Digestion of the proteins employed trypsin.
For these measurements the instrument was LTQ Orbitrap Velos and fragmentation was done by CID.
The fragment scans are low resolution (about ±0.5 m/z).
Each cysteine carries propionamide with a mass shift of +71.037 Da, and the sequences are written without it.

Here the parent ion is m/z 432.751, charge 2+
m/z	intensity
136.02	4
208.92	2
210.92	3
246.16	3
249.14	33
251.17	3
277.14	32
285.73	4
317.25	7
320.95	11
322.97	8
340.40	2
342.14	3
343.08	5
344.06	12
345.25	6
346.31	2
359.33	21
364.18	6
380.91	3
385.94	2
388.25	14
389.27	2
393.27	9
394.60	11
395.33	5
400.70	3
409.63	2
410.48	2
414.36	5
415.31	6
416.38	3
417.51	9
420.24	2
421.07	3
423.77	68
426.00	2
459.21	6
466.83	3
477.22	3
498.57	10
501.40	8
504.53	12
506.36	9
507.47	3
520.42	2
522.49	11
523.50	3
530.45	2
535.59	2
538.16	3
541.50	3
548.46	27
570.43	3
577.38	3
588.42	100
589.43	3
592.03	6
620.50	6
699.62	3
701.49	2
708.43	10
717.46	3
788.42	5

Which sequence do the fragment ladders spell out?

The precursor ion at m/z 432.751 carries charge 2+, so its neutral mass is 863.487 Da.

Take water plus a proton (19.018) as the start and read the y series from the C-terminus:
y2 246.16: +227.14 = tentatively A + R, or K/Q + V, or L/I + N, order unknown
y3 317.25: +71.09 = A
y4 388.25: +71.00 = A
y5 501.40: +113.15 = L/I
y6 588.42: +87.02 = S
y7 701.49: +113.07 = L/I
From the final y ion to the full peptide (MH+): 163.00 = Y

b ladder as read from the N-terminus, with a proton (1.007) as the base:
b2 277.14: +276.13 = tentatively E + F, or E + M(+15.99), or L/I + Y, order unknown
b3 364.18: +87.04 = S
b5 548.46: +184.28 = tentatively A + L/I, or P + S, order unknown
Last b -> MH+ - H2O (whole peptide): 298.02 = residues left unassigned

These singly charged ions give only part of the sequence: YLSLAA<gap 227.14>. Read L as L or I.

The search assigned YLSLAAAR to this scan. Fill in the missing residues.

- AR: calculated 227.138, observed 227.14
Its calculated mass is 863.487 Da, and the precursor gives 863.487.

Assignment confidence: 99%
Peak identities:
* 246.16 = y2+
* 317.25 = y3+
* 388.25 = y4+
* 501.40 = y5+
* 588.42 = y6+
* 701.49 = y7+
* 277.14 = b2+
* 364.18 = b3+
* 548.46 = b5+
* 570.43 = y6-H2O+
* 249.14 = a2+
* 423.77 = precursor-H2O++
* 389.27 = y4+ isotope
* 589.43 = y6+ isotope